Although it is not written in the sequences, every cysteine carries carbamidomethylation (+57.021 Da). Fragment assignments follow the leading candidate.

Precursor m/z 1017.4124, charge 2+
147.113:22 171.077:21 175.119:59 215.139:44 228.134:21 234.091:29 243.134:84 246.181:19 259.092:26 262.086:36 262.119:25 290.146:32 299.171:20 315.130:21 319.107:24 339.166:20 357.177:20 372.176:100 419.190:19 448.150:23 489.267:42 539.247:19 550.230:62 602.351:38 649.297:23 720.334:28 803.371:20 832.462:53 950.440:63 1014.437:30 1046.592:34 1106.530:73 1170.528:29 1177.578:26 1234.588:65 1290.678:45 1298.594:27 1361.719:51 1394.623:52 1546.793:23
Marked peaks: {"175.119": "y1", "290.146": "y2", "419.190": "y3", "550.230": "y4", "649.297": "y5", "720.334": "y6", "1014.437": "y8", "1170.528": "y10", "1298.594": "y12", "262.086": "b2", "319.107": "b3", "448.150": "b4", "803.371": "y7-CH4SO", "950.440": "y8-CH4SO", "1106.530": "y10-CH4SO", "1234.588": "y12-CH4SO", "1394.623": "y13-CH4SO", "234.091": "a2", "228.134": "internal-AGV", "315.130": "internal-GEQ"}
Sequence: CTGEQCGAGVFM[Oxidation]AVMEDR
Certainty: very strong
Molecular formula: C80H128N24O30S4
Intensity explained: 50%
Backbone bonds with an ion: 12 of 17
Order taken from the database: C1-T2, Q5-C6, G7-A8, G9-V10, F11-M12

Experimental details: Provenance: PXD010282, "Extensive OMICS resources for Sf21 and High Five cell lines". The study's record names Spodoptera frugiperda and Trichoplusia ni. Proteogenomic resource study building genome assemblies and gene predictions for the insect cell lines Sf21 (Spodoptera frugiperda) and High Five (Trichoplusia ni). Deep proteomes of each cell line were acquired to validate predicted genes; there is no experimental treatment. Sample details: strain: Sf21; material: cells; extract: tryptic peptides, high pH reversed-phase prefractionated; method: MaxQuant Andromeda peak list, HCD FTMS. Cleavage enzyme: trypsin. Peaks come from MaxQuant's processed lists, in which most multiply charged fragments are given as 1+.